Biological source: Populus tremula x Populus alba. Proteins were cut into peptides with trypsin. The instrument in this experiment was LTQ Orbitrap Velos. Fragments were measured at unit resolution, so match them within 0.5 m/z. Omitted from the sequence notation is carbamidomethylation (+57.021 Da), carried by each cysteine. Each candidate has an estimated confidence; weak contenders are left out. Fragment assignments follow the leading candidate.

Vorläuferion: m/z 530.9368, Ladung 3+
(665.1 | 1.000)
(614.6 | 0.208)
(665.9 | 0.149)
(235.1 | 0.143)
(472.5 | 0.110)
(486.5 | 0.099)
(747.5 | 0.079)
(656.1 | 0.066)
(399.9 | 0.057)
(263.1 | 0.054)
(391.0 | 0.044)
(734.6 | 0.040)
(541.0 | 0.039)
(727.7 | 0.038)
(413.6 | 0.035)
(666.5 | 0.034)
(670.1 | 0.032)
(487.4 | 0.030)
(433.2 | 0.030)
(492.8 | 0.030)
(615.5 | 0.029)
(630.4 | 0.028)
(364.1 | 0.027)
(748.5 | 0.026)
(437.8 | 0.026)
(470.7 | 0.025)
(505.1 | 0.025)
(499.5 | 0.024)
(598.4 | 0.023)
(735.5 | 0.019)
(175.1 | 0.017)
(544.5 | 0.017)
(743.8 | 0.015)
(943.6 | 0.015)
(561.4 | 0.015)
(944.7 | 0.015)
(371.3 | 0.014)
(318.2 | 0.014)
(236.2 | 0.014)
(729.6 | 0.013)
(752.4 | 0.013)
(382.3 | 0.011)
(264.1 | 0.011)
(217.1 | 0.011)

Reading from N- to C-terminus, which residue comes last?
K (lysine).

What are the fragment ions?
486.5 y4 | 747.5 y6 | 943.6 y8 | 472.5 y8(2+) | 541.0 y9(2+) | 614.6 y10(2+) | 665.1 y11(2+) | 492.8 y12(3+) | 263.1 b2 | 364.1 b3 | 630.4 b5-H2O | 470.7 b8-H2O(2+) | 235.1 a2 | 487.4 y4 isotope | 748.5 y6 isotope

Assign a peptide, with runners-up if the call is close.
DFTFHPVNFPLEK [very high, 99%]

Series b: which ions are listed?
b2 and b3.